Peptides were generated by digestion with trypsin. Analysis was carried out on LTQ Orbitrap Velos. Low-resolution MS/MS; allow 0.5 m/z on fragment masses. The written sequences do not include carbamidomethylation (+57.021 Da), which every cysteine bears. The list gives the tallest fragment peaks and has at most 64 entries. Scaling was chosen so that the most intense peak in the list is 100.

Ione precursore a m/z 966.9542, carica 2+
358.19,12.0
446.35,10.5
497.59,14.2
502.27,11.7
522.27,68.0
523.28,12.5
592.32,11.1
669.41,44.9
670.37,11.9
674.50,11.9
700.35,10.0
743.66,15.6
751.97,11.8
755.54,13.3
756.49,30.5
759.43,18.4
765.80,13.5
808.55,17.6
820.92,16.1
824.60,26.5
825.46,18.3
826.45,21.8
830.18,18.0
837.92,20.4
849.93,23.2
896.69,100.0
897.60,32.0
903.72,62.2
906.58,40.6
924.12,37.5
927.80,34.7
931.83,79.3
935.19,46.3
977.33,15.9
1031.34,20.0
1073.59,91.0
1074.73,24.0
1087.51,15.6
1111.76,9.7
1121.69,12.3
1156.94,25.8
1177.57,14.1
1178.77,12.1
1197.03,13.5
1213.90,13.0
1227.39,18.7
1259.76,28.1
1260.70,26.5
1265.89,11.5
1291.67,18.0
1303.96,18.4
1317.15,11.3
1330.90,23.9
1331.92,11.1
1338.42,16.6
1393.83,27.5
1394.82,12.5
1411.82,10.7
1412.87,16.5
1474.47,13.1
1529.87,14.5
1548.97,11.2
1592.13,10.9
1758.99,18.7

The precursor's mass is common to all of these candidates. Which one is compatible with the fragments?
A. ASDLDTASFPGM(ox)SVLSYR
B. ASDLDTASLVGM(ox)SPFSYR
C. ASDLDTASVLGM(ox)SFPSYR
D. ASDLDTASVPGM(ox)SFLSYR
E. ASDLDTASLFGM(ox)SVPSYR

It is C, ASDLDTASVLGM(ox)SFPSYR.

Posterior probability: 0.98
Labelled peaks: 502.27 (b5), 522.27 (y4), 523.28 (y4 iso1), 669.41 (y5), 670.37 (y5 iso1), 674.50 (b7), 756.49 (y6), 903.72 (y7), 931.83 (y17(2+)), 1073.59 (y9), 1074.73 (y9 iso1), 1177.57 (b12), 1259.76 (y11), 1260.70 (y11 iso1), 1330.90 (y12), 1331.92 (y12 iso1), 1393.83 (b14-H2O), 1394.82 (b14-H2O iso1), 1411.82 (b14), 1529.87 (y14-NH3), 1758.99 (b17)